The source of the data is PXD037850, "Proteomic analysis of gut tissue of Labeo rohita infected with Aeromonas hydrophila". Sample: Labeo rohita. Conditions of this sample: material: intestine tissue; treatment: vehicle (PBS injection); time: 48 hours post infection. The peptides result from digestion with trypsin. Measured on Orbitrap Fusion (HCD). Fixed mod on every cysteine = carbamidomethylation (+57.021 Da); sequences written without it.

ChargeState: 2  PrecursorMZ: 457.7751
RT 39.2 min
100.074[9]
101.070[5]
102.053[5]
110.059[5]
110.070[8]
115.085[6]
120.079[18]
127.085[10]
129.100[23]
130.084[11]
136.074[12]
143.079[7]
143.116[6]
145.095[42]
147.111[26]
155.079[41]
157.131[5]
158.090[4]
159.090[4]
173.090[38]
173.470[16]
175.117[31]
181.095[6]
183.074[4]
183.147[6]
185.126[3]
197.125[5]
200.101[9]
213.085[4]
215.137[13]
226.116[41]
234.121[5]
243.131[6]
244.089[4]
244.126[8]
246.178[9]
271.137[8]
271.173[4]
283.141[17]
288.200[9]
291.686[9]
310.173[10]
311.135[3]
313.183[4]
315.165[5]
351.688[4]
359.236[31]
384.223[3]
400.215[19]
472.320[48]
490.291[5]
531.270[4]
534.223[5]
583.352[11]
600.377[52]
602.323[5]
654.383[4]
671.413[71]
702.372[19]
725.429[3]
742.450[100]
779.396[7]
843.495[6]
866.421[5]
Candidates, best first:
#1 ATAAQLAIR, fair
#2 ATAAQLALR, speculative
Leucine and isoleucine cannot be told apart here.
Precursor neutral mass: 913.536 Da
Peak identities, taking the likeliest candidate: 175.117 y1, 288.200 y2, 359.236 y3, 472.320 y4, 600.377 y5, 671.413 y6, 742.450 y7, 843.495 y8, 173.090 b2, 244.126 b3, 315.165 b4, 158.090 y1-NH3, 271.173 y2-NH3, 583.352 y5-NH3, 654.383 y6-NH3, 725.429 y7-NH3, 155.079 b2-H2O, 226.116 b3-H2O, 145.095 a2, 115.085 internal AA-CO, 143.079 internal AA, 157.131 internal LA-CO, 185.126 internal LA, 200.101 internal AQ, 271.137 internal AAQ, 313.183 internal AQL, 384.223 internal AAQL, 101.070 imm Q